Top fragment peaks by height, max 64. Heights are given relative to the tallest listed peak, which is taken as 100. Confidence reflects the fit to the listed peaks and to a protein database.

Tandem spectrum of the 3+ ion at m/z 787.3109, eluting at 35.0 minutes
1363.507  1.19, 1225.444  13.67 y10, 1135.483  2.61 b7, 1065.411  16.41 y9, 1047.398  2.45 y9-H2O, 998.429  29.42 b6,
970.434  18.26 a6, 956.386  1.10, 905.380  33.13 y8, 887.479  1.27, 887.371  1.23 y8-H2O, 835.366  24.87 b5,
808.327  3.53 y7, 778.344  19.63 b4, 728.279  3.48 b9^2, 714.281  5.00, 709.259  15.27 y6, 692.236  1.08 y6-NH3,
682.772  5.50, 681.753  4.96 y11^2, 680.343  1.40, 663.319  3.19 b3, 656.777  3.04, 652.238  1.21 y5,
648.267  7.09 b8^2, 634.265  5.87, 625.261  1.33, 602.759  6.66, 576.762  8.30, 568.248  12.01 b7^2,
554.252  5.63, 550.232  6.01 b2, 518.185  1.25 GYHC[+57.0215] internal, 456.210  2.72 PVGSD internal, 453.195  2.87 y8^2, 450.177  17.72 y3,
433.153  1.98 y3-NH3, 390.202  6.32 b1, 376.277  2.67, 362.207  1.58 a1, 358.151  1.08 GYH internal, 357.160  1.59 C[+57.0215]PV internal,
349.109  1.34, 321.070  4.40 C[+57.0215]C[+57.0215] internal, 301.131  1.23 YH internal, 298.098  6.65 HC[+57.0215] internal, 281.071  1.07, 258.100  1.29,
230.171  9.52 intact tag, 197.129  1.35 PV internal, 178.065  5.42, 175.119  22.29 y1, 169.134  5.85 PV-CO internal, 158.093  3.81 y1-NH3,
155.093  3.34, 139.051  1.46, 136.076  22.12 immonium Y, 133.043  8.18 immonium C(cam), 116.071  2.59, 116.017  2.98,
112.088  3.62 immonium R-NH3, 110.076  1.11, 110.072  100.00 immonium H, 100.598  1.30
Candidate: [+229.1629]-C[+57.0215]C[+57.0215]LDGYHC[+57.0215]C[+57.0215]PVGSDC[+57.0215]DR (confident, 99%)
Modified residues: a TMT 6/10/11-plex tag on the N-terminus, carbamidomethylation on C1, carbamidomethylation on C2, carbamidomethylation on C8, carbamidomethylation on C9 and carbamidomethylation on C15
Elemental formula: C89[13C]4H143N28[15N]O33S5
Calculated mass: 2358.9111 Da
Intensity explained: 86%
Cleavages seen: 14 of 16
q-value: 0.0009
Source protein: Progranulin (LOC109196647, I3JXP5)

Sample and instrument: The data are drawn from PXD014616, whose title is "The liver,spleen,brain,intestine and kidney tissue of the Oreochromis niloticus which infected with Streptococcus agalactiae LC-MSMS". Sample species: Oreochromis niloticus niloticus. Sample details: fraction: 5. Digestion: trypsin. MS2 spectra: HCD, acquired on Q Exactive.